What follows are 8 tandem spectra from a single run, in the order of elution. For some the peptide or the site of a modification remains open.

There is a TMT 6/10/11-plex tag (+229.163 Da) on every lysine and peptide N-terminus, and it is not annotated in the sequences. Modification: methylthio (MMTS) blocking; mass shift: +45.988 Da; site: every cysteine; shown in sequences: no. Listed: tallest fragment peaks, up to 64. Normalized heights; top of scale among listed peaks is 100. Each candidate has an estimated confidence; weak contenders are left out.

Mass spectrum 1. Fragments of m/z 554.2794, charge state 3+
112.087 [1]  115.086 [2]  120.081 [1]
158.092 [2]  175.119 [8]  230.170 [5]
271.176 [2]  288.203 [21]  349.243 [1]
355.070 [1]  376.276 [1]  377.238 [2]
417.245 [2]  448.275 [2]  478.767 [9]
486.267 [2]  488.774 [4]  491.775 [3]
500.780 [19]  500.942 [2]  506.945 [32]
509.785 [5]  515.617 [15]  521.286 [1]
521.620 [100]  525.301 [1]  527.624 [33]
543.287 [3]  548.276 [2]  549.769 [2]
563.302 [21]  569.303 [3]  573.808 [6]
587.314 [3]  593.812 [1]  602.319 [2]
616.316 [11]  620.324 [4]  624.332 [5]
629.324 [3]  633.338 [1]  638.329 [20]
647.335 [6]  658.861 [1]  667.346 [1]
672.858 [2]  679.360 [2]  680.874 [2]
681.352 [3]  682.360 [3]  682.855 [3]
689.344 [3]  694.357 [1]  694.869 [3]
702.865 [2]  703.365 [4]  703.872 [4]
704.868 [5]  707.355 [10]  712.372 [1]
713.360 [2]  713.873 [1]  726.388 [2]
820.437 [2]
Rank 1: FADGSIRTS[Phospho]ELR
Estimated probability: 85%
Could also be: FADGSIRT[Phospho]SELR (prob. 15%)
Formula: C65[13C]4H115N19[15N]O25P
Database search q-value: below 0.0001
Fragment matches, taking the likeliest candidate: 112.087 = immonium R-17 | 120.081 = immonium F | 158.092 = y1-17 | 175.119 = y1 | 230.170 = whole tag | 271.176 = y2-17 | 288.203 = y2 | 349.243 = a1 | 377.238 = b1 | 417.245 = y3 | 448.275 = b2 | 486.267 = y4-98 | 488.774 = b7(2+) | 500.780 = y9-98(2+) | 521.620 = prec-98(3+) | 548.276 = prec-18(3+) | 549.769 = y9(2+) | 563.302 = b3 | 573.808 = b9-98(2+) | 587.314 = y5-98 | 593.812 = y11-98(2+) | 602.319 = b4-18 | 620.324 = b4 | 638.329 = b10-98(2+) | 679.360 = a5 | 689.344 = b5-18 | 694.869 = b11-98(2+) | 707.355 = b5 | 820.437 = b6

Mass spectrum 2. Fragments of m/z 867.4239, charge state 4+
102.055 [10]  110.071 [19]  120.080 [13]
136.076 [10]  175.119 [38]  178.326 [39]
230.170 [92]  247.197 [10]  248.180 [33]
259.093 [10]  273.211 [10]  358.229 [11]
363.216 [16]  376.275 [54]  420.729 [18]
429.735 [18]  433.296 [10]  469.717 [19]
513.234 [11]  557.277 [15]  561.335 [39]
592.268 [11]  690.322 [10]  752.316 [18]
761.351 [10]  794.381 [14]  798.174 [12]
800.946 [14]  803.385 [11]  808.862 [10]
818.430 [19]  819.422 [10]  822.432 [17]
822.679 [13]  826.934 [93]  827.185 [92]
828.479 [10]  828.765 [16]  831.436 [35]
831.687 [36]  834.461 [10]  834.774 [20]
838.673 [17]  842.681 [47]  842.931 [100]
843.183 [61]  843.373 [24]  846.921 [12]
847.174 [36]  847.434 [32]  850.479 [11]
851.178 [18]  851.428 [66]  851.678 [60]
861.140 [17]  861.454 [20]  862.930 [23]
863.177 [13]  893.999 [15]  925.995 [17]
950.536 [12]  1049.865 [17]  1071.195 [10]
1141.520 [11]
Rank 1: QAARS[Phospho]DSGEYELSVQIENM[Oxidation]KDTATIR
Estimated probability: 85%
Formula: C136[13C]8H239N38[15N]2O54PS
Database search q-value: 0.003
Fragment matches: 102.055 = immonium E | 136.076 = immonium Y | 175.119 = y1 | 230.170 = whole tag | 358.229 = b1 | 363.216 = b5-98(2+) | 420.729 = b6-98(2+) | 469.717 = b6(2+) | 513.234 = b7(2+) | 557.277 = b9-98(2+) | 561.335 = y5 | 752.316 = b11(2+) | 803.385 = b13-98(2+) | 808.862 = b12(2+) | 842.931 = prec-98(4+) | 843.183 = prec-98(4+) isotope | 843.373 = b13-18(2+) | 851.428 = prec-64(4+) | 851.678 = prec-64(4+) isotope | 862.930 = prec-18(4+) | 863.177 = prec-17(4+) | 893.999 = y14-64(2+) | 925.995 = y14(2+)

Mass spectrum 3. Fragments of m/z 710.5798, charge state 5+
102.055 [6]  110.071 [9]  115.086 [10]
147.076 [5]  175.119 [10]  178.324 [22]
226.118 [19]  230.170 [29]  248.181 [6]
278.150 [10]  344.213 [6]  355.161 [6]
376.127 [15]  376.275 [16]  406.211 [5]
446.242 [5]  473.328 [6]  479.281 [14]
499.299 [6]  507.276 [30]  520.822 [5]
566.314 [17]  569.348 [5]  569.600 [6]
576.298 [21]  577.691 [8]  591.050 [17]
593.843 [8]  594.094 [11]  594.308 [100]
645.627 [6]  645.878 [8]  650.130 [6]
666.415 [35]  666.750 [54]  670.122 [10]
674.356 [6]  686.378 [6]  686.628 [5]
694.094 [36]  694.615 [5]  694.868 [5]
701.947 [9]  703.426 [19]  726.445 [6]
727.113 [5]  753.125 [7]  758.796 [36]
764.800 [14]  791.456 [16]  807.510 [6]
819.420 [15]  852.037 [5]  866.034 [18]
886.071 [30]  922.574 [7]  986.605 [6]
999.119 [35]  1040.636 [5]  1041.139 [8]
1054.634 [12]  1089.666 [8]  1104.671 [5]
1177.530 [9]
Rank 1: GGYSPQEGGDPPT[Phospho]PEPLKVTFKPQVR
Estimated probability: 90%
Formula: C149[13C]12H254N36[15N]3O48P
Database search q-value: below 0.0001
Fragment matches: 102.055 = immonium E | 175.119 = y1 | 226.118 = PQ internal | 230.170 = whole tag | 344.213 = b2 | 355.161 = PQE internal | 376.127 = PPT[Phospho] internal | 479.281 = a3 | 499.299 = y4 | 507.276 = b3 | 566.314 = a4 | 576.298 = b4-18 | 591.050 = y11(3+) | 594.308 = b4 | 666.415 = y13(3+) | 666.750 = y13(3+) isotope | 791.456 = y16(3+) | 819.420 = b6 | 886.071 = y11(2+) | 986.605 = y6-17 | 999.119 = y13(2+) | 1040.636 = y14-98(2+) | 1041.139 = y14-98(2+) isotope | 1104.671 = y7 | 1177.530 = b10

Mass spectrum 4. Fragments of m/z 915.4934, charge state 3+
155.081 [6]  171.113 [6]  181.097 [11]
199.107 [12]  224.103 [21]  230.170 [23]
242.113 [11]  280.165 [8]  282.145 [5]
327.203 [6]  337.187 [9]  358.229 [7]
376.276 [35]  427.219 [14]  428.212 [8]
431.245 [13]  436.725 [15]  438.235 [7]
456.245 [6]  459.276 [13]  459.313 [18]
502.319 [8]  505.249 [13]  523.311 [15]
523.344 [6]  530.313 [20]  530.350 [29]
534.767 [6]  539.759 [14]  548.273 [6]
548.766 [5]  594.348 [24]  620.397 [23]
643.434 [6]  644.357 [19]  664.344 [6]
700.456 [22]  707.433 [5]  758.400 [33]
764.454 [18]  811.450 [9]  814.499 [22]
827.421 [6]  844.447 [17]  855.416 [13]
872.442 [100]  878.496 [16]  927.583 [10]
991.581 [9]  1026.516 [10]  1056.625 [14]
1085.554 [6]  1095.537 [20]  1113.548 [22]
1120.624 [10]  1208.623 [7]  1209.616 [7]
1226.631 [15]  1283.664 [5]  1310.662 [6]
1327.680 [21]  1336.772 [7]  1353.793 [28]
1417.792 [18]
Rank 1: SNVNNNPGSITPTVELNGLAM[Oxidation]K
Estimated probability: 99%
Formula: C111[13C]8H200N30[15N]2O39S
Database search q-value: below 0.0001
Fragment matches: 155.081 = PG internal | 171.113 = GL internal | 181.097 = TP-18 internal | 199.107 = TP internal | 224.103 = PGS-18 internal | 230.170 = whole tag | 242.113 = PGS internal | 376.276 = y1 | 427.219 = PTVE internal | 431.245 = b2 | 456.245 = VELN internal | 459.313 = y2-64 | 502.319 = a3 | 523.311 = y2 | 530.313 = b3 | 530.350 = y3-64 | 594.348 = y3 | 643.434 = y4-64 | 644.357 = b4 | 700.456 = y5-64 | 707.433 = y4 | 758.400 = b5 | 764.454 = y5 | 814.499 = y6-64 | 844.447 = a6 | 855.416 = b6-17 | 872.442 = b6 | 878.496 = y6 | 927.583 = y7-64 | 991.581 = y7 | 1026.516 = b8 | 1056.625 = y8-64 | 1085.554 = a9 | 1095.537 = b9-18 | 1113.548 = b9 | 1120.624 = y8 | 1208.623 = b10-18 | 1209.616 = b10-17 | 1226.631 = b10 | 1310.662 = b11-17 | 1327.680 = b11 | 1353.793 = y11-64 | 1417.792 = y11

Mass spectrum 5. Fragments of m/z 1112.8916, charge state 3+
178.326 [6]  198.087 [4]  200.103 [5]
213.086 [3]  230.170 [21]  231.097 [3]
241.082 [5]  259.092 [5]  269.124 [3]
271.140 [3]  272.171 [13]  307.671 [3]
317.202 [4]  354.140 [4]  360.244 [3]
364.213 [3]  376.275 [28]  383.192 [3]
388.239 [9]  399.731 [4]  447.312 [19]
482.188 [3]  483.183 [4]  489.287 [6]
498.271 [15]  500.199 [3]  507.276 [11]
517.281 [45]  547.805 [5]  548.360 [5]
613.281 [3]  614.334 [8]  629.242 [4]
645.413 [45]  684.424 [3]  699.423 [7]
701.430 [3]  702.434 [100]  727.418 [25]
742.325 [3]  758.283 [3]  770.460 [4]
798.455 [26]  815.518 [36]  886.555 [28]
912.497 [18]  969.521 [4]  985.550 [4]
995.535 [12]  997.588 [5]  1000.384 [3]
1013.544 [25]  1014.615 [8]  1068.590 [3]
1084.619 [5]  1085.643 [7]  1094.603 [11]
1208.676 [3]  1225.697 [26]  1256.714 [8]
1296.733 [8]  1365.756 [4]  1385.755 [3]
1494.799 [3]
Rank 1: SAEPLANTVLAS[Phospho]ETEEEGNAQALGPTAK
Estimated probability: 80%
Could also be: SAEPLANTVLASET[Phospho]EEEGNAQALGPTAK (prob. 15%)
Fragment matches, taking the likeliest candidate: 200.103 = AQ internal | 213.086 = ET-18 internal | 230.170 = whole tag | 231.097 = ET internal | 241.082 = EE-18 internal | 259.092 = EE internal | 271.140 = AQA internal | 317.202 = b1 | 360.244 = a2 | 376.275 = y1 | 388.239 = b2 | 447.312 = y2 | 489.287 = a3 | 517.281 = b3 | 548.360 = y3 | 614.334 = b4 | 645.413 = y4 | 684.424 = y5-18 | 699.423 = a5 | 702.434 = y5 | 727.418 = b5 | 770.460 = a6 | 798.455 = b6 | 815.518 = y6 | 886.555 = y7 | 912.497 = b7 | 985.550 = a8 | 995.535 = b8-18 | 997.588 = y8-17 | 1013.544 = b8 | 1014.615 = y8 | 1085.643 = y9 | 1094.603 = b9-18 | 1208.676 = b10-17 | 1225.697 = b10 | 1256.714 = y11 | 1296.733 = b11 | 1365.756 = b12-98 | 1385.755 = y12 | 1494.799 = b13-98

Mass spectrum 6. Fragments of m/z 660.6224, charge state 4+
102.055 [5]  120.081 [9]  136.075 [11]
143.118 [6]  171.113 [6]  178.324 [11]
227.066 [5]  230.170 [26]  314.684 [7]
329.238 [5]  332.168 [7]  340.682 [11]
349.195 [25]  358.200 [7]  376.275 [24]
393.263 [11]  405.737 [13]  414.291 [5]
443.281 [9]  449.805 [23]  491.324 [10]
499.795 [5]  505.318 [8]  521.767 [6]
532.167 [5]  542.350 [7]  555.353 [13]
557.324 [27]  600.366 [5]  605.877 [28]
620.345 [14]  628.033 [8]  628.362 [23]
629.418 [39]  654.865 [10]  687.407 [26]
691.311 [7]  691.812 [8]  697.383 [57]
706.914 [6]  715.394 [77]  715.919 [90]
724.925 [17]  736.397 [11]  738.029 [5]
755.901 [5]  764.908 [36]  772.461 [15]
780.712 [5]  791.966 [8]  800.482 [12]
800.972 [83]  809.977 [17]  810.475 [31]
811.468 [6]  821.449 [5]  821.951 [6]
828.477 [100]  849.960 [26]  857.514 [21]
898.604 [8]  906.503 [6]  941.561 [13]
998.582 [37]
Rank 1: VNNASLIGLGYTQT[Phospho]LRPGVK
Estimated probability: 98%
Formula: C109[13C]8H198N29[15N]2O35P
Fragment matches: 136.075 = immonium Y | 143.118 = IG-28 internal | 171.113 = IG internal | 230.170 = whole tag | 329.238 = b1 | 376.275 = y1 | 393.263 = y5(2+) | 443.281 = b2 | 449.805 = y6(2+) | 491.324 = y7-98(2+) | 555.353 = y8-98(2+) | 557.324 = b3 | 600.366 = a4 | 605.877 = y9-98(2+) | 628.362 = b4 | 629.418 = y4 | 654.865 = y9(2+) | 687.407 = y10-98(2+) | 697.383 = b5-18 | 715.394 = b5 | 715.919 = y11-98(2+) | 736.397 = y10(2+) | 755.901 = y11-18(2+) | 764.908 = y11(2+) | 772.461 = y12-98(2+) | 800.482 = a6 | 800.972 = y13-98(2+) | 821.449 = y12(2+) | 821.951 = y12(2+) isotope | 828.477 = b6 | 849.960 = y13(2+) | 857.514 = y14-98(2+) | 898.604 = y6 | 906.503 = y14(2+) | 941.561 = b7 | 998.582 = b8

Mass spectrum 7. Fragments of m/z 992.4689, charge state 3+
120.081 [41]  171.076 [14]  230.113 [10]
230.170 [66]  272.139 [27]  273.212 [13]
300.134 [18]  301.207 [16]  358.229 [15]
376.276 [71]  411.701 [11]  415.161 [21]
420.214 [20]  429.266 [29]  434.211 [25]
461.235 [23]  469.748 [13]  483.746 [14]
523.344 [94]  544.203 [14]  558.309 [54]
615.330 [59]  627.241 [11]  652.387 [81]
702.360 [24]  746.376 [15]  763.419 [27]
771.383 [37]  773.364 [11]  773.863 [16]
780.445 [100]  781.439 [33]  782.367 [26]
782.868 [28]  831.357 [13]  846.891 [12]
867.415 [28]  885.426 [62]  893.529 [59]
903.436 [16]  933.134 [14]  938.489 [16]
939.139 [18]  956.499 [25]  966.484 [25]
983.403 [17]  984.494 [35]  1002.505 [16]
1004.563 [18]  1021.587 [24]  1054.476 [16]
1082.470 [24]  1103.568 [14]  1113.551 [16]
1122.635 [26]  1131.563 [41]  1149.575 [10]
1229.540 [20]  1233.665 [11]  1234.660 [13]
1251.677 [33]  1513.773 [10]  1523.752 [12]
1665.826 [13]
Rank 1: AGAEGSS[Phospho]NVFSM[Oxidation]FDQTQIQEFK
Estimated probability: 95%
Formula: C121[13C]8H198N29[15N]2O45PS
Fragment matches: 120.081 = immonium F | 230.113 = QT internal | 230.170 = whole tag | 273.212 = a1 | 301.207 = b1 | 358.229 = b2 | 376.276 = y1 | 429.266 = b3 | 523.344 = y2 | 558.309 = b4 | 615.330 = b5 | 652.387 = y3 | 702.360 = b6 | 763.419 = y4-17 | 771.383 = b7-98 | 780.445 = y4 | 885.426 = b8-98 | 893.529 = y5 | 983.403 = b8 | 984.494 = b9-98 | 1004.563 = y6-17 | 1021.587 = y6 | 1054.476 = a9 | 1082.470 = b9 | 1122.635 = y7 | 1131.563 = b10-98 | 1229.540 = b10 | 1233.665 = y8-17 | 1234.660 = y8-17 isotope

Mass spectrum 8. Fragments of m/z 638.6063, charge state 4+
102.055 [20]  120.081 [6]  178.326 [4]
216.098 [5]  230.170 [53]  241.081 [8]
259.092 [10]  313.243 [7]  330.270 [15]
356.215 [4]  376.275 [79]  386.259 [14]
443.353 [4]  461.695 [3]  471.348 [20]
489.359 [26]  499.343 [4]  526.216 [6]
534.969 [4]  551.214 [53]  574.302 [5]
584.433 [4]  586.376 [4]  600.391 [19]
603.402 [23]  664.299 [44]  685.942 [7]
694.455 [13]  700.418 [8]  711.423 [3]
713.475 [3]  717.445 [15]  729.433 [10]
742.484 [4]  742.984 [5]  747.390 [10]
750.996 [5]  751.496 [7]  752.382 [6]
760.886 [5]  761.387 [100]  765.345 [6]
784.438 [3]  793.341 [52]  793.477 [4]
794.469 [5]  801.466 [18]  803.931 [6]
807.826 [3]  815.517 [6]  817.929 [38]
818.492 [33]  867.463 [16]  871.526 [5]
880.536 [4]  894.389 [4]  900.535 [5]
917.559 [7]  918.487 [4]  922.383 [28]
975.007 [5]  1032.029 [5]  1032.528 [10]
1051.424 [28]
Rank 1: CGDLEEELKIVTNNLK
Estimated probability: 99%
Formula: C102[13C]12H194N23[15N]3O34S2
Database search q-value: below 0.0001
Fragment matches: 102.055 = immonium E | 216.098 = TN internal | 230.170 = whole tag | 241.081 = EE-18 internal | 259.092 = EE internal | 376.275 = y1 | 471.348 = y2-18 | 489.359 = y2 | 551.214 = b3 | 584.433 = LKI internal | 586.376 = y3-17 | 600.391 = ELK internal | 603.402 = y3 | 664.299 = b4 | 685.942 = y8-17(2+) | 694.455 = y8(2+) | 700.418 = y4-17 | 713.475 = ELKI internal | 717.445 = y4 | 729.433 = EELK internal | 742.484 = y9-17(2+) | 742.984 = y9-17(2+) isotope | 750.996 = y9(2+) | 751.496 = y9(2+) isotope | 752.382 = b9-18(2+) | 761.387 = b9(2+) | 765.345 = a5 | 793.341 = b5 | 801.466 = y5-17 | 815.517 = y10(2+) | 817.929 = b10(2+) | 818.492 = y5 | 867.463 = b11(2+) | 871.526 = y11-17(2+) | 894.389 = a6 | 900.535 = y6-17 | 917.559 = y6 | 922.383 = b6 | 975.007 = b13(2+) | 1032.029 = b14(2+) | 1032.528 = b14(2+) isotope | 1051.424 = b7

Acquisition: Organism(s): Mus musculus. Experimental condition: strain: C57BL/6J; material: quadriceps muscle; extract: TiO2 phosphopeptide enrichment (acetyl-lysine flow-through); sex: female; mixed groups: young, aged, aged + Corylin, pooled reference. Protease used: trypsin. Data acquired on Orbitrap Fusion Lumos.